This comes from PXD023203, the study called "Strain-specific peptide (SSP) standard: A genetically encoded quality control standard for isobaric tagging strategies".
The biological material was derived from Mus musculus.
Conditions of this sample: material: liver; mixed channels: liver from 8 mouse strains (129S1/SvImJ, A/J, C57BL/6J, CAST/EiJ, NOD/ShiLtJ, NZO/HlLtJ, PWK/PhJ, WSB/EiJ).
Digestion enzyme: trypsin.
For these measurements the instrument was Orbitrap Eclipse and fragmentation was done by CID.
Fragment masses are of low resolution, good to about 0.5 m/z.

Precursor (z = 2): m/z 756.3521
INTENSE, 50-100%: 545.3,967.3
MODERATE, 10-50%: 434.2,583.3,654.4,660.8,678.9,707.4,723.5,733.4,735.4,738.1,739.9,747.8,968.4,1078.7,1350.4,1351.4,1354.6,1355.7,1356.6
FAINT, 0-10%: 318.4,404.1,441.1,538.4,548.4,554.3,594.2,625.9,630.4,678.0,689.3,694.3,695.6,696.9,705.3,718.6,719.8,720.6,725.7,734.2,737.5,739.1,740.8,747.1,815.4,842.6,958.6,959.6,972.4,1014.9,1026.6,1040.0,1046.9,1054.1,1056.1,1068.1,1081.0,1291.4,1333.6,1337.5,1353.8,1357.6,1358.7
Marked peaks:
mz,ion
545.3,y5
1078.7,y9
434.2,b1
594.2,b2
723.5,b3
967.3,b5
705.3,b3-18
1026.6,a6
747.8,parent-18^2
968.4,b5 M+1
Top candidate: (+304.21)-EC(+57.02)EEDSPVSR
Confidence in the match: almost certain
Mods: a TMTpro tag on the N-terminus and carbamidomethylation on C2 | Monoisotopic mass: 1510.6894 Da | Precursor mass error: +0.1 ppm | Cleavages seen: 4 of 9 | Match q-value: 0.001 | Protein match: Kinesin family member 13B (Kif13b, A0A286YCV9) | Protein's organism: Mus musculus | Residues whose order the peaks leave open: E4-D5, S6-R10